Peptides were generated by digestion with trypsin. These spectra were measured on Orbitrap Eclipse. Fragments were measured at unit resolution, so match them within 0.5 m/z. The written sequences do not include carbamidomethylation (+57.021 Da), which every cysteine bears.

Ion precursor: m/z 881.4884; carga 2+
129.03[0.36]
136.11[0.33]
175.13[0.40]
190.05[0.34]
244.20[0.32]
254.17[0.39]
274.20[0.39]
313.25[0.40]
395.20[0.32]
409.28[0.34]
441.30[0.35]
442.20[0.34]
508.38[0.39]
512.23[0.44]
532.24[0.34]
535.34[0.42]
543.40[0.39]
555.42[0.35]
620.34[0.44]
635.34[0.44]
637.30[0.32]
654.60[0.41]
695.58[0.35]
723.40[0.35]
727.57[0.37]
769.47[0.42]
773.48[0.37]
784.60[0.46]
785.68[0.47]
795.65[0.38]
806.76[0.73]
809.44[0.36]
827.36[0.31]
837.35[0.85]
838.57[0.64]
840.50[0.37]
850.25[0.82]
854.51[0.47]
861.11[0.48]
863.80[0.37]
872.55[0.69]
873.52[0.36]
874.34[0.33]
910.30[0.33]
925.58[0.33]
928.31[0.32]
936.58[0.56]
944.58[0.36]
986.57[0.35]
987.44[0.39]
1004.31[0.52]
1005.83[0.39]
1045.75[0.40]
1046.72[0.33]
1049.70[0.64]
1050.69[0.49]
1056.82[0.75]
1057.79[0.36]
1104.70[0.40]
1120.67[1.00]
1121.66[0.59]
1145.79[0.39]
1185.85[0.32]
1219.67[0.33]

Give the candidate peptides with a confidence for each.
LAQETVALVSELM(ox)TLK [99%]

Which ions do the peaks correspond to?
{"313.25": "b3", "508.38": "y4", "543.40": "b5", "837.35": "y7", "872.55": "precursor-H2O^2+", "925.58": "b9", "936.58": "y8", "1049.70": "y9", "1050.69": "y9 iso1", "1120.67": "y10", "1121.66": "y10 iso1", "1219.67": "y11"}

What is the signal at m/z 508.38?
The ion at m/z 508.38 is y4, corresponding to the last 4 residues (MTLK), charge 1+.

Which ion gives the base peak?
That's y10 at m/z 1120.67, in other words the last 10 residues (ALVSELMTLK), charge 1+.

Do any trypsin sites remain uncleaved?
None were missed.

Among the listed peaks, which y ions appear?
y4, y7, y8, y9, y10 and y11.